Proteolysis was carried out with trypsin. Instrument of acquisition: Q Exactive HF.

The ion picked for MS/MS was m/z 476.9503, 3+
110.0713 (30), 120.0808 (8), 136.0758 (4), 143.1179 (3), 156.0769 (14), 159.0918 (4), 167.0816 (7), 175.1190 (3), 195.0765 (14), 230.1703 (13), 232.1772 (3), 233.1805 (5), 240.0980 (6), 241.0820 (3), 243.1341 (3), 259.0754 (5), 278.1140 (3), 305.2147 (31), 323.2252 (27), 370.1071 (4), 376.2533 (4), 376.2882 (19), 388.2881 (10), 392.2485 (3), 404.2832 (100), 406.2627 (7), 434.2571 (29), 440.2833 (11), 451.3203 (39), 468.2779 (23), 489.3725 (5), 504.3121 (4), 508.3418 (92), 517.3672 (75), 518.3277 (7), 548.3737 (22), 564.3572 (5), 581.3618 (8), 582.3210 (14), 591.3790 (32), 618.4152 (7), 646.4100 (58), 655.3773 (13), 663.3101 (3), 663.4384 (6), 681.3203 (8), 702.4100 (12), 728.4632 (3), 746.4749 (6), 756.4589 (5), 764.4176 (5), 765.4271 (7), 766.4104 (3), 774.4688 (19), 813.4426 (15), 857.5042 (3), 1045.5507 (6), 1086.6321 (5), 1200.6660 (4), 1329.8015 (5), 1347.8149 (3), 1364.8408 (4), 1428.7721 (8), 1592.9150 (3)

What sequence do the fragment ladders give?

The precursor ion (m/z 476.9503, charge 3+) has a neutral mass of 1427.829 Da.

Reading the y ions from the C-terminus, with water plus a proton (19.018) as the start:
y1 451.3203: +432.3025 = K(+304.21)
y2 508.3418: +57.0215 = G
y3 655.3773: +147.0355 = M(+15.99)
Step from the final y ion to the whole peptide (MH+): 773.46 = a gap that this step does not resolve

Take a proton (1.007) as the start and read the b series from the N-terminus:
b1 404.2832: +403.2759 = V with the terminal +304.21
b2 517.3672: +113.0840 = L/I
b3 646.4100: +129.0428 = E
b4 774.4688: +128.0588 = Q
Last b ion to whole peptide (MH+, less water): 636.36 = a gap that this step does not resolve

The peptide in the match is (tmtpro)-VIEQM(ox)GK(tmtpro), at 1427.830 Da by calculation. These steps cannot tell L from I.

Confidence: 99%
Fragment annotation: 451.3203 [y1] | 508.3418 [y2] | 655.3773 [y3] | 404.2832 [b1] | 517.3672 [b2] | 646.4100 [b3] | 774.4688 [b4] | 591.3790 [y3-CH4SO] | 765.4271 [y4-H2O] | 766.4104 [y4-NH3] | 756.4589 [b4-H2O] | 857.5042 [b5-CH4SO] | 376.2882 [a1] | 489.3725 [a2] | 618.4152 [a3] | 746.4749 [a4] | 243.1341 [IE internal] | 305.2147 [whole tag]